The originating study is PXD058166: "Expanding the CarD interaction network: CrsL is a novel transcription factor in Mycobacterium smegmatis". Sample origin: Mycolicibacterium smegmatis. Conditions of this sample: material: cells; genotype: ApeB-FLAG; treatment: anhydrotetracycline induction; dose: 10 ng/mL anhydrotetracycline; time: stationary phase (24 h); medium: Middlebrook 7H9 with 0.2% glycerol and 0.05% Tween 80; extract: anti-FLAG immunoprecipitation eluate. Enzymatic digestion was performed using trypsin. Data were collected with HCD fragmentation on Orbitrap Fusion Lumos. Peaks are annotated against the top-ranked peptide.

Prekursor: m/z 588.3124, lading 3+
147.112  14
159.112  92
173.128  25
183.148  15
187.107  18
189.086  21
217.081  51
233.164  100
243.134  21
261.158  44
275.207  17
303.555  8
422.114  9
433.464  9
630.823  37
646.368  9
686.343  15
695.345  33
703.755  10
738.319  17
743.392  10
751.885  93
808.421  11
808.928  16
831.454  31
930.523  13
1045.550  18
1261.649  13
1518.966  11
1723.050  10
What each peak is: 147.112 (y1) | 189.086 (internal TD-CO) | 217.081 (internal TD) | 233.164 (a2) | 243.134 (internal LE) | 261.158 (b2) | 275.207 (y2) | 630.823 (y11(2+)) | 646.368 (y5) | 686.343 (y12-H2O(2+)) | 695.345 (y12(2+)) | 743.392 (y6-NH3) | 751.885 (y13(2+)) | 808.421 (y14(2+)) | 808.928 (y14(2+)+i) | 831.454 (y7) | 930.523 (y8) | 1045.550 (y9)
Best candidate: FLLENTDVANEIEKK [high, 99%]
Modifications: none | Elemental formula: C78H127N19O27 | Calculated mass: 1761.9149 Da | Share of listed intensity explained: 70% | Bond coverage: 10 of 14 | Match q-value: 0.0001 | Residues whose order the peaks leave open: N5-T6, A9-N10, E11-E13